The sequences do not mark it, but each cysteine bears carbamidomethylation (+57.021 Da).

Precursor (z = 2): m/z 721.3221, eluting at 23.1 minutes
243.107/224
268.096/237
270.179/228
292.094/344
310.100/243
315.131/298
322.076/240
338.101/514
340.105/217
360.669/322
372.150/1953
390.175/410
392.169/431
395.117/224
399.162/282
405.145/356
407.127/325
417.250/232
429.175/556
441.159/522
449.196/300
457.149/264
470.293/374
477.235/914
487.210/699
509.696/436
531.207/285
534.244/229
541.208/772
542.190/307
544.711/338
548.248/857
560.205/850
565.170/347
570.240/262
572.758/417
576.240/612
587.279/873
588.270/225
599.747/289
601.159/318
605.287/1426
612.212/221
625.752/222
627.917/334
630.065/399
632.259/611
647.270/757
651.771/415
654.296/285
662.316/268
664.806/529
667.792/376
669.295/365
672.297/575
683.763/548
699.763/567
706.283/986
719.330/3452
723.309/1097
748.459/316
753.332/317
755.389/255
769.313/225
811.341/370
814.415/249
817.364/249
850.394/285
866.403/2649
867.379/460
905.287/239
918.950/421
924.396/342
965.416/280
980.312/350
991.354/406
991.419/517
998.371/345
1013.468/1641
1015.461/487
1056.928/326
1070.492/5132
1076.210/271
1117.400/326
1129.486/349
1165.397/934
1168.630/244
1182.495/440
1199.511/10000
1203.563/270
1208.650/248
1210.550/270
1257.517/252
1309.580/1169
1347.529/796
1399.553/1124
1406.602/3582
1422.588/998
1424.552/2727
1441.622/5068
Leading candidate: NQEGFFNQSENK 0.99
Modifications: none; Molecular formula: C61H88N18O23; Matched intensity: 46%; Bonds covered: 7 of 11; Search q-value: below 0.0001; Protein match: ATP-dependent exonuclease (SAMN05444388_10984, A0A1M5S170); Residues: 107-118; Measured neutral mass: 1440.630 Da
Peak assignments: [(243.107, "b2"), (315.131, "int. QEG"), (372.150, "b3"), (390.175, "int. FNQ"), (429.175, "b4"), (477.235, "y4"), (548.248, "a5"), (576.240, "b5"), (587.279, "y5-H2O"), (588.270, "y5-NH3"), (605.287, "y5"), (706.283, "b6-NH3"), (719.330, "y6"), (723.309, "b6"), (866.403, "y7"), (965.416, "b8"), (1013.468, "y8"), (1070.492, "y9"), (1182.495, "y10-NH3"), (1199.511, "y10"), (1309.580, "y11-H2O")]

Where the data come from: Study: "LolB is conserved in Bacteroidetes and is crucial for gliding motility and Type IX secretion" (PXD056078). Species: Flavobacterium johnsoniae. Proteolysis: trypsin. MS/MS acquired on timsTOF Pro.